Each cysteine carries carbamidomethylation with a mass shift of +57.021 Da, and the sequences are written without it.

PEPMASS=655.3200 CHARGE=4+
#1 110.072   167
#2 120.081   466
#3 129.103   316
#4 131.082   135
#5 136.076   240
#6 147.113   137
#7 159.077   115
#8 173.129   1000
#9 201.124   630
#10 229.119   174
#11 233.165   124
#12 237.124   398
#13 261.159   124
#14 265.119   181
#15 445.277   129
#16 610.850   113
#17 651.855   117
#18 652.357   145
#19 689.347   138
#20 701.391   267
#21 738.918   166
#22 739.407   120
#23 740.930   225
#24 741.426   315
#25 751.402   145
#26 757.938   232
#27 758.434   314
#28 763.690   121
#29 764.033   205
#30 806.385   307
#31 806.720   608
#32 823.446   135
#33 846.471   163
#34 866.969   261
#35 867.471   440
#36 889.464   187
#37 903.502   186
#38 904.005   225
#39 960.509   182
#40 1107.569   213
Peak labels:
m/z 147.113: y(1)
m/z 445.277: y(4)
m/z 689.347: y(6)
m/z 889.464: y(8)
m/z 960.509: y(9)
m/z 1107.569: y(10)
m/z 806.385: y(20)^3
m/z 201.124: b(2)
m/z 129.103: y(1)-H2O
m/z 173.129: a(2)
m/z 110.072: H immonium
m/z 120.081: F immonium
m/z 136.076: Y immonium
m/z 806.720: y(20)^3 iso1
Ranking:
1) SIQMMRQYTSFHFASLEDVQAK via the M+1 peak: strong
Modifications: none
Elemental formula: C115H177N31O35S2
Theoretical neutral mass: 2616.2465 Da
Share of listed intensity explained: 48%
Protein: Serpin B3 (SERPINB3, P29508)
Protein's organism: Homo sapiens
Order not shown by the fragments: S1-I2, Q3-H12, S15-L16, E17-D18, V19-A21

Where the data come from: Species of origin: Homo sapiens. Peptides were generated by digestion with trypsin. Peptides were fragmented with HCD.